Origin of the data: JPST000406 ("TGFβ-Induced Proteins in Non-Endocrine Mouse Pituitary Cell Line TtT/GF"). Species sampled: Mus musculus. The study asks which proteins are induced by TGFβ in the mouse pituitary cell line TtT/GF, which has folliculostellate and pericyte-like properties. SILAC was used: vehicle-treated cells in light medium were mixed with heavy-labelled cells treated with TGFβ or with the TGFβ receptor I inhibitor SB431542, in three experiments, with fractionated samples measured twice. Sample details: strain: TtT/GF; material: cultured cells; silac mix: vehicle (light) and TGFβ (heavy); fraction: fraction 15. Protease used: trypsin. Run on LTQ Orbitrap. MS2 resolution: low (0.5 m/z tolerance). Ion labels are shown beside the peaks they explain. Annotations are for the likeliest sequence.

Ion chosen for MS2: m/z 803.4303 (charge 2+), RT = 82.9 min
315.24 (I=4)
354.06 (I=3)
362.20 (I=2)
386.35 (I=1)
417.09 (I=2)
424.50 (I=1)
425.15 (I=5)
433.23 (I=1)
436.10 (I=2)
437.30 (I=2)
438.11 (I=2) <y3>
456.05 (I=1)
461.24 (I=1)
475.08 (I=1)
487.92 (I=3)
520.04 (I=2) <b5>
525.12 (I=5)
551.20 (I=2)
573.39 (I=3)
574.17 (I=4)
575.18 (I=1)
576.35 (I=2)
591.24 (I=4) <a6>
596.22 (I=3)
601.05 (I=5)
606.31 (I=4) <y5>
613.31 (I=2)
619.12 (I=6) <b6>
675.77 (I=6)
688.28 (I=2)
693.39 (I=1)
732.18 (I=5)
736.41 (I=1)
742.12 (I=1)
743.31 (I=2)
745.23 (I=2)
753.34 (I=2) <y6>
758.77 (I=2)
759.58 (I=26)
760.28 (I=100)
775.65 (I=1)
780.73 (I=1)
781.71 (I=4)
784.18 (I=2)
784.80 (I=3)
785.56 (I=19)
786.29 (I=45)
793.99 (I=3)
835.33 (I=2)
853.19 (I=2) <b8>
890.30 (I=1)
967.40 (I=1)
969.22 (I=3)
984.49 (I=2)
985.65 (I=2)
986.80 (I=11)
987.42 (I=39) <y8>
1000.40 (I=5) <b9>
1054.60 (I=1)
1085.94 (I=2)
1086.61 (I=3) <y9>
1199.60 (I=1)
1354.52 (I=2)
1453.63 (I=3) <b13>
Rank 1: YGGELVPHFPAWVK[Label:13C(6)]
Chance of being right: 99%
Mods: a heavy SILAC label on K14
Mass error: +0.9 ppm
Explained intensity: 19%
Source protein: Filamin-B (Flnb, Q80X90)
Protein positions: 1208-1221